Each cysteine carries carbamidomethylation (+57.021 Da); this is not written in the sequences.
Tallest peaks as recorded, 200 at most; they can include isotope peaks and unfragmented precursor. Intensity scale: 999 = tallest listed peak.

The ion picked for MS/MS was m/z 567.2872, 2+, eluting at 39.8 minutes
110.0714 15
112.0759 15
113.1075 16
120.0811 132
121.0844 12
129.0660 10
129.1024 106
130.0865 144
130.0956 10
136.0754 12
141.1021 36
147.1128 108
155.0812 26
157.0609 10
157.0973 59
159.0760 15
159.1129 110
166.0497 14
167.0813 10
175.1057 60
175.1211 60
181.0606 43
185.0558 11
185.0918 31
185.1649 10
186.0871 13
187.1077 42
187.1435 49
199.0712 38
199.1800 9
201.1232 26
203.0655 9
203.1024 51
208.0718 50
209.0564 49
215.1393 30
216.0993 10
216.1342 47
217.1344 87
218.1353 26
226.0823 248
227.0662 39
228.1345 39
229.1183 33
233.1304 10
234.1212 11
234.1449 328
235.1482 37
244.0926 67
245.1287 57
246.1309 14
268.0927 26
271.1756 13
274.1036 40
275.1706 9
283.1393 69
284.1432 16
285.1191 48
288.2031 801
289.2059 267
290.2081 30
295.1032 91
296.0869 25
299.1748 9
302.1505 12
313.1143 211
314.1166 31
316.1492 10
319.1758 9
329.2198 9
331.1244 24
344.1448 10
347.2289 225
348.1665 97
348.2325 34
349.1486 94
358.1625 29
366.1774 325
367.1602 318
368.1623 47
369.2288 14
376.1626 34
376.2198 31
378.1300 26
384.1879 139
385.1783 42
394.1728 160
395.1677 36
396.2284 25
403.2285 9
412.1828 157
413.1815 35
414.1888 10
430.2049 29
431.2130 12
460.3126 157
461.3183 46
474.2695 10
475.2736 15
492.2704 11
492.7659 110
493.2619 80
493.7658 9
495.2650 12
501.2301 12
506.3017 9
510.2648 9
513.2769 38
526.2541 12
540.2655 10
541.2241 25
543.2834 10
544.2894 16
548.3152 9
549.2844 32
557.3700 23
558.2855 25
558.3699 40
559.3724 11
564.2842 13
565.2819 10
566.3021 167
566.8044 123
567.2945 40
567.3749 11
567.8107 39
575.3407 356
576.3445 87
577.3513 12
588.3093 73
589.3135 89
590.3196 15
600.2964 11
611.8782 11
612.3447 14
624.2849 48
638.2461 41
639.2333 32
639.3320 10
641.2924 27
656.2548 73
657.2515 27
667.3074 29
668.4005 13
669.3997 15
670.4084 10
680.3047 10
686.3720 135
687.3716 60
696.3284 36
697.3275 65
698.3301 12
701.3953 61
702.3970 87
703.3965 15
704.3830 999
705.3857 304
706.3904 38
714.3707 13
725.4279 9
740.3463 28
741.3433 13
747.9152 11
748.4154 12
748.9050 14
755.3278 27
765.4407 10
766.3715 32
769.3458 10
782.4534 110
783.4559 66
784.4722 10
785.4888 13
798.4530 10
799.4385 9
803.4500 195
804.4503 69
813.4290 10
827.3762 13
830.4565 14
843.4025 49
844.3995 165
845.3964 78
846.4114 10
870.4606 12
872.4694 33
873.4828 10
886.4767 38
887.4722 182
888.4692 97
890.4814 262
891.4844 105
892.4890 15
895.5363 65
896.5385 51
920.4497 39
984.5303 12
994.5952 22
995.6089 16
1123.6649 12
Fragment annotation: y6 704.3830, y5 575.3407, y2 234.1449, y6 M+1 705.3857, y8 890.4814, b2-H2O 226.0823, y3 347.2289, b3-H2O 313.1143, y7 803.4500, b4-H2O 412.1828, y4 460.3126, y1-NH3 130.0865, y6-H2O 686.3720, internal SV-CO 159.1129, y1 147.1128, y1-H2O 129.1024, y8 M+1 891.4844, y5 M+1 576.3445, b6-H2O 656.2548, y7 M+1 804.4503, b2 244.0926, y6-H2O M+1 687.3716, y2-H2O 216.1342, y4 M+1 461.3183, internal SV 187.1077, b2-NH3 227.0662, y6 M+2 706.3904, y2 M+1 235.1482, y3 M+1 348.2325, y8-H2O 872.4694, internal VE 229.1183, b3-H2O M+1 314.1166, internal EDI 358.1625, internal LS 201.1232, p-H2O++ 558.2855, b5-H2O 541.2241, b3 331.1244, y8 M+2 892.4890, y5 M+2 577.3513, a2 216.0993, internal SVE 316.1492, internal VED 344.1448, y3-H2O 329.2198
Top candidate: ENSVEDILSK
Confidence in the match: 0.99
PTMs: none
Monoisotopic mass: 1132.5612 Da
Bond coverage: 8 of 9

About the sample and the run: This one is from Homo sapiens. The experiment used HCD for fragmentation.